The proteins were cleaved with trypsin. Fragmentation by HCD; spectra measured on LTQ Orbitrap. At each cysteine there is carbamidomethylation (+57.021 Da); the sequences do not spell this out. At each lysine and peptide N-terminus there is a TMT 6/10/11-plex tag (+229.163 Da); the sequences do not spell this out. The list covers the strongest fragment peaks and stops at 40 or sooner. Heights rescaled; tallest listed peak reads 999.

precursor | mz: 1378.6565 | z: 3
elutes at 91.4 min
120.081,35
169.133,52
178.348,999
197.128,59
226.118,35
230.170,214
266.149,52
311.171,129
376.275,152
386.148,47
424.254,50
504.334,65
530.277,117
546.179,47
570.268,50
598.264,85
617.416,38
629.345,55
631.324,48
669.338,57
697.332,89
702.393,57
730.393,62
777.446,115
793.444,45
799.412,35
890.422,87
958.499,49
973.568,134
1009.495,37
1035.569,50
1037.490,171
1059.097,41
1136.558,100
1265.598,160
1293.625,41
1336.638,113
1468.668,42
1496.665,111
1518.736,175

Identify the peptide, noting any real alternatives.
1. DGQVTCFVEACPPATCAVPVNIPGACCPVCLQK (0.99)

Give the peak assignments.
y1 +K: 376.28
y2 +Q: 504.33
y3 +L: 617.42
y4 +C: 777.45
y6 +PV: 973.57
y8 +CC: 1293.63
y11 +PGA: 1518.74
b3 +DGQ: 530.28
b4 +V: 629.35
b5 +T: 730.39
b6 +C: 890.42
b7 +F: 1037.49
b8 +V: 1136.56
b9 +E: 1265.60
b10 +A: 1336.64
b11 +C: 1496.67
a5: 702.39
a7: 1009.50
a11: 1468.67
internal VP-CO: 169.13
internal VP: 197.13
internal PGA: 226.12
internal PPA: 266.15
internal PVN: 311.17
internal PGAC: 386.15
internal PVNI: 424.25
internal PGACC: 546.18
internal PPATCA: 598.26
immonium F: 120.08
whole tag: 230.17

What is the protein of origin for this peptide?
Peroxidasin homolog (PXDN, Q92626, Homo sapiens), residues 1441 to 1473.